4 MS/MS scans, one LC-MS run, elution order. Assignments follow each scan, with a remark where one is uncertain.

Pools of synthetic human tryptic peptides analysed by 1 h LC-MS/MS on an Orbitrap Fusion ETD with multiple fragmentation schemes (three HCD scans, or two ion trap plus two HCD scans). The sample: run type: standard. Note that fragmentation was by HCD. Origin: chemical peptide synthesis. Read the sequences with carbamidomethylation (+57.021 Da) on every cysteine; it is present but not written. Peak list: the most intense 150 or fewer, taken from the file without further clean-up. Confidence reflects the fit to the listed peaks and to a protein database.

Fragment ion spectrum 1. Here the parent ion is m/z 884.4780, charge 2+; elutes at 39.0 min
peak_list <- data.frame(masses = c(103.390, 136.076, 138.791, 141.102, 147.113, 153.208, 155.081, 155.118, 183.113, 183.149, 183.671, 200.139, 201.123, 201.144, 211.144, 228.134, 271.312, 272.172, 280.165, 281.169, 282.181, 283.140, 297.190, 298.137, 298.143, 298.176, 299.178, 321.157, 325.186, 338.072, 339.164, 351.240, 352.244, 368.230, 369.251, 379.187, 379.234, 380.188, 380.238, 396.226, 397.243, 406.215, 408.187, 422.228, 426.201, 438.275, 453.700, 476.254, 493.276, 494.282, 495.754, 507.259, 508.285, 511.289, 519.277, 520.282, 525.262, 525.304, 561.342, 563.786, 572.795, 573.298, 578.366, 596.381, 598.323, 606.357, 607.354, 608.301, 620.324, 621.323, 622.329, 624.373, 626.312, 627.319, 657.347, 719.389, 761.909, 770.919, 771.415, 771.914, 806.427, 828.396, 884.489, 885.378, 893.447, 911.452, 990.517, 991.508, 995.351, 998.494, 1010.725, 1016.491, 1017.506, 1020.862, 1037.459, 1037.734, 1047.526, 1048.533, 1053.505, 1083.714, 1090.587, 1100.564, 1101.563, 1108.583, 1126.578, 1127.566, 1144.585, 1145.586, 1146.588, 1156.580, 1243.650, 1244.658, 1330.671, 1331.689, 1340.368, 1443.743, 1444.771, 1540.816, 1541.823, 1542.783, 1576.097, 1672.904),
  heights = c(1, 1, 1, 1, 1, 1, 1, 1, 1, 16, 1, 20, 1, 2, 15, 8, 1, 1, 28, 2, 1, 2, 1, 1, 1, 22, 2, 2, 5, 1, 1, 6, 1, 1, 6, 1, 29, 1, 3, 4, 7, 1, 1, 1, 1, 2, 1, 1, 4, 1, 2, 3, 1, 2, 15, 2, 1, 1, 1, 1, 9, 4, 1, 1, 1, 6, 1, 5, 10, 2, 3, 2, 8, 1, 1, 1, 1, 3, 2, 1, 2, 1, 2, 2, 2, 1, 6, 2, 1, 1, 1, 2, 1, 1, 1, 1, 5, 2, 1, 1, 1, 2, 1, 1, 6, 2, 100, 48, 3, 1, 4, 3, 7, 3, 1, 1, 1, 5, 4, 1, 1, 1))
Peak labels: 1144.585 y12, 1145.586 y12 M+1, 280.165 internal-PIS-18, 298.176 internal-PIS, 200.139 a2, 183.149 internal-IP-28, 211.144 internal-IP, 519.277 y5, 620.324 y6, 572.795 y12(2+), 228.134 b2, 1330.671 y14, 397.243 internal-PISV, 606.357 b6-18, 990.517 y10, 1126.578 y12-18, 325.186 b3, 1540.816 y16, 1047.526 y11, 1541.823 y16 M+1, 573.298 y12(2+) M+1, 1243.650 y13, 1146.588 y12 M+2, 622.329 y13(2+), 770.919 y16(2+), 1244.658 y13 M+1, 624.373 b6, 806.427 y8, 299.178 internal-PIS M+1, 520.282 y5 M+1, 1127.566 y12-17, 771.415 y16(2+) M+1, 438.275 b4, 621.323 y6 M+1, 281.169 internal-PIS-18 M+1, 893.447 y9, 495.754 y10(2+), 201.144 a2 M+1, 1048.533 y11 M+1, 339.164 internal-PGPS, 1443.743 y15, 183.113 internal-IS-18, 201.123 internal-IS, 761.909 y16-18(2+), 508.285 b5-17, 563.786 y12-18(2+), 422.228 y4, 719.389 y7, 155.081 internal-PG, 297.190 a3, 426.201 internal-PGPSS, 771.914 y16(2+) M+2, 525.262 internal-PGPSSV, 147.113 y1, 525.304 b5
Sequence: NIPISVPGPSSVTPSTSK (secure, 99%)

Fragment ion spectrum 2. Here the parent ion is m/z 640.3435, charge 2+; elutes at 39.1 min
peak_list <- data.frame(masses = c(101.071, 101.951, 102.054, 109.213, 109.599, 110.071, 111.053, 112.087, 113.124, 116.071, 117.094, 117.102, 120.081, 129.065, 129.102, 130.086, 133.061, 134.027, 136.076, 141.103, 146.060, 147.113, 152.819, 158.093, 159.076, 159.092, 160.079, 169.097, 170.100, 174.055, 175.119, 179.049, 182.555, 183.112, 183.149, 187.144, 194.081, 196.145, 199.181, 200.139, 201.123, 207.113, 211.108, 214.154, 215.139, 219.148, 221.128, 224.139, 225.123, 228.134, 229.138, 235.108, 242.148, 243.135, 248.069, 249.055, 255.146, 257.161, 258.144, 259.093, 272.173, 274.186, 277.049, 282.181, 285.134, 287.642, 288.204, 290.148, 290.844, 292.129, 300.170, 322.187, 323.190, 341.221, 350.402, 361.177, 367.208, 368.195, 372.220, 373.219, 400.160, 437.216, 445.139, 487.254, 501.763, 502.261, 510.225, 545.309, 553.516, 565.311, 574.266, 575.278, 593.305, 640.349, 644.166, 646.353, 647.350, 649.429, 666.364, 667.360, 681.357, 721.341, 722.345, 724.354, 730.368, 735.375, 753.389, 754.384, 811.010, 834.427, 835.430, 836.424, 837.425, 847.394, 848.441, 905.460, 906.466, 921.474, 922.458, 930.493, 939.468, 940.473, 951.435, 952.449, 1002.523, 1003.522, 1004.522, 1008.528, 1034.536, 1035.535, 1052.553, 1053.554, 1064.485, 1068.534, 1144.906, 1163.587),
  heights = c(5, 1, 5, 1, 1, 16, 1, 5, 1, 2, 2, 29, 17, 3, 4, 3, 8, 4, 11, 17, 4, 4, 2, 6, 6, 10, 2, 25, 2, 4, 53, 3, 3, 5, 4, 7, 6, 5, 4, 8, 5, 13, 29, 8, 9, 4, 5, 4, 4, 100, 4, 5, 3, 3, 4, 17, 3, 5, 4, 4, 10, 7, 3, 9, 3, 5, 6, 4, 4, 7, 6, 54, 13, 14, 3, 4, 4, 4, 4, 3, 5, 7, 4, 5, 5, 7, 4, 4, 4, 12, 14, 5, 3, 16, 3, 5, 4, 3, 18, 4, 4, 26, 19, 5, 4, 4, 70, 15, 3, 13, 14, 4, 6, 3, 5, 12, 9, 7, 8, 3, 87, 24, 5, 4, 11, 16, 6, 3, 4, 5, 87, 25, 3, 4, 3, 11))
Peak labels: 228.134 b2, 1052.553 y8, 939.468 y7, 753.389 y6, 175.119 y1, 211.108 b2-17, 1053.554 y8 M+1, 940.473 y7 M+1, 341.221 b3, 565.311 y4, 136.076 imm(Y), 1163.587 y9-17, 159.092 imm(W), 214.154 internal-QL-28, 200.139 a2, 274.186 y2, 292.129 internal-YQ, 300.170 internal-LW, 158.093 y1-17, 101.071 imm(Q), 1035.535 y8-17, 257.161 y2-17, 112.087 imm(R-17), 368.195 y6-18(2+), 229.138 b2 M+1, 735.375 y6-18, 1034.536 y8-18, 242.148 internal-QL
Sequence: VQLWSTYQVR (secure, 99%)

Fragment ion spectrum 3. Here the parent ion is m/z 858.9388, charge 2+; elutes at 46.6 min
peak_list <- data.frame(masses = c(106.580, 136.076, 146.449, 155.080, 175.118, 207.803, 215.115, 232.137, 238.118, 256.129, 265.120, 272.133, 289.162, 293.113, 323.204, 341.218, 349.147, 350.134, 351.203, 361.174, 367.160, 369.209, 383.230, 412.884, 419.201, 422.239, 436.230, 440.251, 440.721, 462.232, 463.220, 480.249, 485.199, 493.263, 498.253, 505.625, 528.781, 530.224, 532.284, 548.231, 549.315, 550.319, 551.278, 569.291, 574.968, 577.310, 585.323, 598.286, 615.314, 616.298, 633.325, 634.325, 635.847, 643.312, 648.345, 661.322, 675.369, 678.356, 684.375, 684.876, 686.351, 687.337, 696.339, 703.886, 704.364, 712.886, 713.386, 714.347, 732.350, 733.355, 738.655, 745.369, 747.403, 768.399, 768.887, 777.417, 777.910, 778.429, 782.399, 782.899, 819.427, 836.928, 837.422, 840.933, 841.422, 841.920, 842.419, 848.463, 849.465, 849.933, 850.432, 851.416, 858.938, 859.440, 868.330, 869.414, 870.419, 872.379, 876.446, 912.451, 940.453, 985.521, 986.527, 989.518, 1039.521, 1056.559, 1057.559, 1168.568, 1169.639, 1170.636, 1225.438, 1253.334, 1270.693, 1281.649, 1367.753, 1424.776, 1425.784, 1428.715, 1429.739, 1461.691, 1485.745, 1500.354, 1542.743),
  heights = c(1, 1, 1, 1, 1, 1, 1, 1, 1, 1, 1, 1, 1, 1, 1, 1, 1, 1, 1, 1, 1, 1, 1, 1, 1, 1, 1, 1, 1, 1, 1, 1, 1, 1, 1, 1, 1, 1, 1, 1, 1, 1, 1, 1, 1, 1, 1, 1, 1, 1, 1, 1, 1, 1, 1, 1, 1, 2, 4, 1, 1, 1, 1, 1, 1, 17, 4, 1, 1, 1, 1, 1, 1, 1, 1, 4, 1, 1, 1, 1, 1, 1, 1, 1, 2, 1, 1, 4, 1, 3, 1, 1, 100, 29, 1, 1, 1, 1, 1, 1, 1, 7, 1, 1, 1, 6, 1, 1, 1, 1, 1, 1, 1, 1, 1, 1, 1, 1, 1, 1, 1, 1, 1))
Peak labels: 858.938 precursor(2+), 859.440 precursor(2+) M+1, 712.886 y14(2+), 985.521 y9, 1056.559 y10, 777.417 y7, 684.375 y13(2+), 848.463 y8, 713.386 y14(2+) M+1, 849.933 precursor-18(2+), 841.422 a8, 678.356 y6, 869.414 b8, 850.432 precursor-18(2+) M+1, 549.315 y5, 1169.639 y11, 1424.776 y14, 940.453 b9, 436.230 y4, 1039.521 b10, 661.322 b6, 732.350 b7, 1057.559 y10 M+1, 289.162 y3, 643.312 b6-18, 986.527 y9 M+1, 714.347 b7-18, 1168.568 b11, 703.886 y14-18(2+), 684.876 y13(2+) M+1, 768.399 y15-18(2+), 1428.715 b13, 493.263 y9(2+), 1281.649 b12, 265.120 a2, 633.325 a6, 293.113 b2, 136.076 imm(Y), 849.465 y8 M+1, 530.224 b5-18, 1270.693 y12, 585.323 y11(2+), 350.134 b3, 704.364 y14-17(2+), 256.129 internal-GPT, 1367.753 y13, 675.369 y13-18(2+), 548.231 b5, 528.781 y10(2+), 635.847 y12(2+), 238.118 internal-GPT-18, 175.118 y1, 1425.784 y14 M+1, 272.133 y3-17, 870.419 b8 M+1, 1170.636 y11 M+1, 733.355 b7 M+1, 1542.743 b15, 1485.745 b14, 912.451 a9, 842.419 a8 M+1, 768.887 y15-17(2+), 232.137 y2, 383.230 internal-PTLA, 215.115 y2-17, 532.284 y5-17, 155.080 internal-GP, 634.325 a6 M+1, 419.201 y4-17, 550.319 y5 M+1
Sequence: YEGPTLAHAVELFGGR (secure, 99%)

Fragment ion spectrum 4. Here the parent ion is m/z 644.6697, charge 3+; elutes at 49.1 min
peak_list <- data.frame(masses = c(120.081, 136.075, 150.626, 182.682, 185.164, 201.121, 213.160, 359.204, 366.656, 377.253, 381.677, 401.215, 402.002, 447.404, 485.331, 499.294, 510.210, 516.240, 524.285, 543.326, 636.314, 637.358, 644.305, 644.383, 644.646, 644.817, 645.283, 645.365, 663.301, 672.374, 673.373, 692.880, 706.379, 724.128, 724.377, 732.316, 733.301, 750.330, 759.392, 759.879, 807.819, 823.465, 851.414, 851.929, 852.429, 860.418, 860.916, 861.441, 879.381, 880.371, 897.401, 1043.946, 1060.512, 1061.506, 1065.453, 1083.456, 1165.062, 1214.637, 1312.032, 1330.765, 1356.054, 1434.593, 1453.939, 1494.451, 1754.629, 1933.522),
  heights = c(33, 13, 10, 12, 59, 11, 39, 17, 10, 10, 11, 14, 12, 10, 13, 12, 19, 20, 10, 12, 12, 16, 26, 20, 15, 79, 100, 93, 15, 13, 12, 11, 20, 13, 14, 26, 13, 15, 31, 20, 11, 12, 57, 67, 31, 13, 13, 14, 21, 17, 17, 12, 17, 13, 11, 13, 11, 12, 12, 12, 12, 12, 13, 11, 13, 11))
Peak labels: 851.929 y16-17(2+), 185.164 a2, 851.414 y16-18(2+), 213.160 b2, 120.081 imm(F), 759.392 y14-18(2+), 852.429 y16-17(2+) M+1, 732.316 y7-18, 879.381 y8-18, 759.879 y14-17(2+), 516.240 y5-18, 880.371 y8-17, 897.401 y8, 637.358 internal-PSPLEL, 750.330 y7, 663.301 y6, 860.418 y16(2+), 860.916 y16(2+) M+1, 733.301 y7-17, 366.656 y7-18(2+)
Sequence: VLPSPLELSVFSEGTDNK (uncertain, 60%)